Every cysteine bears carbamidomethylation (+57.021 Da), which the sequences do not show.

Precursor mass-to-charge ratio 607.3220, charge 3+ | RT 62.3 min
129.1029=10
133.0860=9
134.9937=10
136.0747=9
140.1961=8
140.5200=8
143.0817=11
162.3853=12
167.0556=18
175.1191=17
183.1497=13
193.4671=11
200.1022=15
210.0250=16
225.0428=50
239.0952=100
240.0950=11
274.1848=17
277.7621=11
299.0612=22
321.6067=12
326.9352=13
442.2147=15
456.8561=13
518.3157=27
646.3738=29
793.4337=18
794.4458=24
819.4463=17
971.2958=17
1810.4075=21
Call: AAGFPLNDQLFQLMVR
Est. probability: 0.90
Elemental formula: C83H130N22O22S
Bond coverage: 7 of 15
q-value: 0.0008
Protein match: Calpain small subunit 1 (CPNS1, B5X856)
Protein positions: 148-163
Species: Salmo salar
Observed mass: 1818.944 Da
Order not fixed by the main ion series: F4-L10, L13-M14
Fragment annotation:
143.0817  b2
175.1191  y1
200.1022  b3
274.1848  y2
518.3157  y4
646.3738  y5
793.4337  y6

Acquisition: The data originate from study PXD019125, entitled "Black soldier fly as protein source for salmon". The sample comes from Salmo salar. Sample conditions: material: skin mucus; time: 7 weeks of feeding. Enzyme: trypsin. Instrument and fragmentation method: Q Exactive, HCD.